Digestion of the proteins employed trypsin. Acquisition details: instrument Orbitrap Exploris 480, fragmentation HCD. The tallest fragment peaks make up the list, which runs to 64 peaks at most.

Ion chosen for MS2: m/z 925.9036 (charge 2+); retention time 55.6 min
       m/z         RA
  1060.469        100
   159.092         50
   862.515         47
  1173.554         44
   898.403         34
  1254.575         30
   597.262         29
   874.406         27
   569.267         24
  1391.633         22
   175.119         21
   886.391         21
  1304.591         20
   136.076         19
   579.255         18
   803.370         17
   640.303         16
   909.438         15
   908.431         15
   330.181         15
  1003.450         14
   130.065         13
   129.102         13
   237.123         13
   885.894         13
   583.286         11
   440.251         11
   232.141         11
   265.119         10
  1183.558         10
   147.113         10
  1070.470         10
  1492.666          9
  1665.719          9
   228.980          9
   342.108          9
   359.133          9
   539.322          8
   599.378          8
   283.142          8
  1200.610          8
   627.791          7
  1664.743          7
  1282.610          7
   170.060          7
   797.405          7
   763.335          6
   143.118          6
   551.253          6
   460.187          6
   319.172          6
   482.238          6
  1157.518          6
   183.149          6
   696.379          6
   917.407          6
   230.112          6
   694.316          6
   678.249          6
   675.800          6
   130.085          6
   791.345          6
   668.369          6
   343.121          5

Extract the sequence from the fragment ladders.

Precursor: m/z 925.9036; charge: 2+; neutral mass: 1849.793 Da.

The y series goes from the C-terminus, and its starting value is water plus a proton (19.018):
y1 175.119: +156.101 = R
y3 319.172: +144.053 = a gap (could be G + S, in either order)
y4 482.238: +163.066 = Y
y5 583.286: +101.048 = T
y6 640.303: +57.017 = G
y7 803.370: +163.067 = Y
y8 874.406: +71.036 = A
y9 1003.450: +129.044 = E
y10 1060.469: +57.019 = G
y11 1173.554: +113.085 = L/I
y12 1304.591: +131.037 = M
y13 1391.633: +87.042 = S
y14 1492.666: +101.033 = T
From the last y ion to the whole peptide (MH+): 358.13 = a gap, left open

Start at 1.007 (a proton) and follow the b series from the N-terminus:
b? 359.133: +358.126 = a gap, left open
b? 460.187: +101.054 = T
b? 678.249: +218.062 = a gap (could be A + M(+15.99), or M + S, in either order)
b? 791.345: +113.096 = L/I

Sequence with mass gaps: [358.126]TSMLGEAYGTY[144.053]R. L = Leu or Ile.

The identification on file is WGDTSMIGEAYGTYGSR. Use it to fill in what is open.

- WGD: calculated 358.128, observed 358.126
- GS: calculated 144.053, observed 144.053
The peptide's calculated mass is 1849.794 Da.

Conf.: 99%
Fragment annotation: y1 at 175.119, y3 at 319.172, y4 at 482.238, y5 at 583.286, y6 at 640.303, y7 at 803.370, y8 at 874.406, y9 at 1003.450, y10 at 1060.469, y11 at 1173.554, y12 at 1304.591, y13 at 1391.633, y14 at 1492.666, y16 at 1664.743, b3 at 359.133, b4 at 460.187, b6 at 678.249, b7 at 791.345, precursor-NH3²⁺ at 917.407, int. TY-CO at 237.123, int. TY at 265.119, imm Y at 136.076, imm W at 159.092